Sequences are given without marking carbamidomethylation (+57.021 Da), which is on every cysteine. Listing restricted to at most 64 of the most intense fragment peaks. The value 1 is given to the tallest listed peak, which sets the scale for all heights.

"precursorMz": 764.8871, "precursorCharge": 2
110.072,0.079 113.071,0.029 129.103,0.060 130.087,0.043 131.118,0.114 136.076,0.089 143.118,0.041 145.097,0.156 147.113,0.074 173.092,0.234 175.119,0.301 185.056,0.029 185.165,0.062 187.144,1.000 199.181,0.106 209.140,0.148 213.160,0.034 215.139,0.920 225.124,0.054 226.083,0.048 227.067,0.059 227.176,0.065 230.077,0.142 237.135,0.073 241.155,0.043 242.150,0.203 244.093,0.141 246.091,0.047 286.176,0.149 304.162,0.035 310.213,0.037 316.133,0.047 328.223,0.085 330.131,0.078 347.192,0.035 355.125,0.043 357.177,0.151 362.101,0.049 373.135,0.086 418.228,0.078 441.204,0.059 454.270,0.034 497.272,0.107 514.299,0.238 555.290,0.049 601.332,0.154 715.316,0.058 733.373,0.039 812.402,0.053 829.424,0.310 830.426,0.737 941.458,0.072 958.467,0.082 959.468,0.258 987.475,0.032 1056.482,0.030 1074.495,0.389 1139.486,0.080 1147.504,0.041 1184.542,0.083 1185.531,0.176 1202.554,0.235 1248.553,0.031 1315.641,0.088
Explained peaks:
y1 +R	175.12
y2 +E	304.16
y4 +PL	514.30
y5 +S	601.33
y7 +PM	829.42
y8 +E	958.47
b2 +TL	215.14
b3 +I	328.22
y4-NH3	497.27
y7-NH3	812.40
b3-H2O	310.21
a2	187.14
internal LI-CO	199.18
internal LI	227.18
internal IQ	242.15
internal QD	244.09
internal PMS	316.13
internal QDE-H2O	355.13
internal IQD	357.18
internal QDE	373.14
Proposed sequence: TLIQDEPMSPLER, probability 99%
PTMs: none | Formula: C65H109N17O23S | Monoisotopic mass: 1527.7603 Da | Intensity explained: 48% | Bonds covered: 8 of 12 | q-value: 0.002 | Neutral mass: 1527.760 Da | Stretches of unproven order: T1-L2, Q4-D5, P7-M8, P10-L11

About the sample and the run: Organisms in this study: Spodoptera frugiperda and Trichoplusia ni. Sample conditions: strain: Sf21; material: cells; extract: tryptic peptides, high pH reversed-phase prefractionated; method: MaxQuant Andromeda peak list, HCD FTMS. The digesting enzyme was trypsin. Where isotope peaks gave a fragment's charge, it was converted to its singly charged m/z.